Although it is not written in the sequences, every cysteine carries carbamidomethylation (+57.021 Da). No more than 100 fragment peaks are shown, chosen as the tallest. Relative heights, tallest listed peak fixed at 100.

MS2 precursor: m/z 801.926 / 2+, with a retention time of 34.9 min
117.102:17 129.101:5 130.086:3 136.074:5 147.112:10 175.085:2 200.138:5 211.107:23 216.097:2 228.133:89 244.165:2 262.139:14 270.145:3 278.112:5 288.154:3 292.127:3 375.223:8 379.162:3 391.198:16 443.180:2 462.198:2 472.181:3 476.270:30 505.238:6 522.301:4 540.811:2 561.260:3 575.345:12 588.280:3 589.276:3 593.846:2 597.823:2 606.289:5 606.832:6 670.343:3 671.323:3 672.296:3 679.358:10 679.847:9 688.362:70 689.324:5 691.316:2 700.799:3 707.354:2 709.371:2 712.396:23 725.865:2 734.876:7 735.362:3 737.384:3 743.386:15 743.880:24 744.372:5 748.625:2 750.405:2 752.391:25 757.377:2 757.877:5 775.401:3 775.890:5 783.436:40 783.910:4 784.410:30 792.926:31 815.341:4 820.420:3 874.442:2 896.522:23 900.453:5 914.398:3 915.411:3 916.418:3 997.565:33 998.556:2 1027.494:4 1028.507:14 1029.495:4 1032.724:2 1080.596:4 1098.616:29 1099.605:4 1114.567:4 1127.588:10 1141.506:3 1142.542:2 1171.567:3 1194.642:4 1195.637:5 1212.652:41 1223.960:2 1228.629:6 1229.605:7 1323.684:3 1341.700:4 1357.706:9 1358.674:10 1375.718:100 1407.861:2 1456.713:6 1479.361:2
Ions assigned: 147.112 = y1 +K, 262.139 = y2 +D, 375.223 = y3 +L, 476.270 = y4 +T, 575.345 = y5 +V, 712.396 = y6 +H, 783.436 = y7 +A, 896.522 = y8 +I, 997.565 = y9 +T, 1098.616 = y10 +T, 1212.652 = y11 +N, 606.832 = y11²⁺, 1375.718 = y12 +Y, 688.362 = y12²⁺, 752.391 = y13²⁺ +Q, 228.133 = b2 +VQ, 391.198 = b3 +Y, 505.238 = b4 +N, 606.289 = b5 +T, 820.420 = b7 +TI, 1028.507 = b9 +AH, 1127.588 = b10 +V, 1228.629 = b11 +T, 1341.700 = b12 +L, 129.101 = y1-H2O, 130.086 = y1-NH3, 1080.596 = y10-H2O, 1194.642 = y11-H2O, 1195.637 = y11-NH3, 597.823 = y11-H2O²⁺, 1357.706 = y12-H2O, 679.358 = y12-H2O²⁺, 679.847 = y12-NH3²⁺, 743.386 = y13-H2O²⁺, 743.880 = y13-NH3²⁺, 211.107 = b2-NH3, 588.280 = b5-H2O, 689.324 = b6-H2O, 200.138 = a2, 792.926 = precursor-H2O²⁺, 216.097 = internal-NT, 278.112 = internal-YN, 292.127 = internal-QY, 379.162 = internal-YNT, 136.074 = immonium Y
Putative IDs: {"VQYNTTIAHVTLDK": "99%"}
PTMs: none; Elemental formula: C71H115N19O23; Theoretical neutral mass: 1601.8413 Da; Intensity explained: 78%

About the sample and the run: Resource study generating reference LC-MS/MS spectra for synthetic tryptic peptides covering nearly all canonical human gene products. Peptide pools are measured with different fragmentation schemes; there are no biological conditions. The technique used to fragment the peptides was HCD. No biological sample was used; the peptides were synthesised.